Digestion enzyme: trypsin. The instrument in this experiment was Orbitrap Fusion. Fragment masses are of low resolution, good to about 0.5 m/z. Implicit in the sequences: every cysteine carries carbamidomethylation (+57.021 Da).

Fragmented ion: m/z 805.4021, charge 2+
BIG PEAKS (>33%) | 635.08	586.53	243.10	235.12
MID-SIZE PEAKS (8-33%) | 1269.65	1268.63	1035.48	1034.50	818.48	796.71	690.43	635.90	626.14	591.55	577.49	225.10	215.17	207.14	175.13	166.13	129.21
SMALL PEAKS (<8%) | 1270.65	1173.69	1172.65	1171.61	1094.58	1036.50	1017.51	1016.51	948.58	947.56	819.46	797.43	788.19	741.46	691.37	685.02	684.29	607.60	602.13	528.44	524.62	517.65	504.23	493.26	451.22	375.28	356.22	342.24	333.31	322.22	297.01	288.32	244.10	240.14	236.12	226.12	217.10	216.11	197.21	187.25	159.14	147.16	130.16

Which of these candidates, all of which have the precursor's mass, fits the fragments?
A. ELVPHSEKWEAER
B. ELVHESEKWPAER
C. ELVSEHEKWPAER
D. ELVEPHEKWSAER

Result: A, ELVPHSEKWEAER.

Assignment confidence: 0.99
Assignments: y1+ (175.13); y3+ (375.28); y4+ (504.23); y5+ (690.43); y6+ (818.48); y7+ (947.56); y8+ (1034.50); y9+ (1171.61); y9++ (586.53); y10+ (1268.63); y10++ (635.08); b2+ (243.10); b3+ (342.24); y8-H2O+ (1016.51); y9-H2O++ (577.49); y10-H2O++ (626.14); b2-H2O+ (225.10); a2+ (215.17); p-H2O++ (796.71); W immonium (159.14); y5+ isotope (691.37); y6+ isotope (819.46); y8+ isotope (1035.48); y9+ isotope (1172.65)